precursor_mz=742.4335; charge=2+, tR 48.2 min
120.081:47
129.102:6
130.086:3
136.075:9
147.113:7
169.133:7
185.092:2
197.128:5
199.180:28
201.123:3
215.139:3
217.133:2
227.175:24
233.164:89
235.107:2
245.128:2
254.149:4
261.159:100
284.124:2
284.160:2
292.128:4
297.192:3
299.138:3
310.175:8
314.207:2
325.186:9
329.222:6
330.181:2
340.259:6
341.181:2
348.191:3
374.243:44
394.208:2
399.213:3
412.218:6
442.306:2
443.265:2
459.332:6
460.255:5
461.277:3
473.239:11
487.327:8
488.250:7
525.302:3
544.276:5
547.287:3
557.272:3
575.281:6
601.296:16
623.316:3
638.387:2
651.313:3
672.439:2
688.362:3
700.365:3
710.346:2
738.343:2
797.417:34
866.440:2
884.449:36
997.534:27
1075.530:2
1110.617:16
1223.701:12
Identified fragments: 147.113 y(1), 310.175 y(2), 473.239 y(3), 544.276 y(4), 601.296 y(5), 700.365 y(6), 797.417 y(7), 399.213 y(7)++, 884.449 y(8), 997.534 y(9), 1110.617 y(10), 1223.701 y(11), 261.159 b(2), 374.243 b(3), 487.327 b(4), 129.102 y(1)-H2O, 130.086 y(1)-NH3, 866.440 y(8)-H2O, 233.164 a(2), 459.332 a(4), 169.133 int(PV-CO), 185.092 int(SP), 197.128 int(PV), 199.180 int(II-CO), 201.123 int(LS), 227.175 int(II), 235.107 int(AY), 254.149 int(PVG), 284.160 int(SPV), 292.128 int(GAY), 314.207 int(ILS), 325.186 int(PVGA), 340.259 int(III), 341.181 int(SPVG), 488.250 int(PVGAY), 651.313 int(PVGAYY), 120.081 immonium F, 136.075 immonium Y
Potential peptides: {"FIIILSPVGAYYK": "confident"}
Modifications: none
Molecular formula: C75H114N14O17
Calculated mass: 1482.8486 Da
Mass error: +2.6 ppm
Matched intensity: 89%
Bonds covered: 11 of 12
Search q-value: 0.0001
Protein match: Branched-chain-amino-acid aminotransferase (Cthe_0856, A3DDR1)
Location: 158-170
Species: Acetivibrio thermocellus
Stretches of unproven order: F1-I2

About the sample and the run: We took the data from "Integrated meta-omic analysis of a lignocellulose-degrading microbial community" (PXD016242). Conditions of this sample: organism: SEM1b microbial consortium (Ruminiclostridium thermocellum, Coprothermobacter proteolyticus, Methanothermobacter thermautotrophicus and others); material: cells from culture; medium: spruce cellulose medium; time: 13 h. The sample was digested using trypsin. Instrument = Q Exactive; fragmentation = HCD.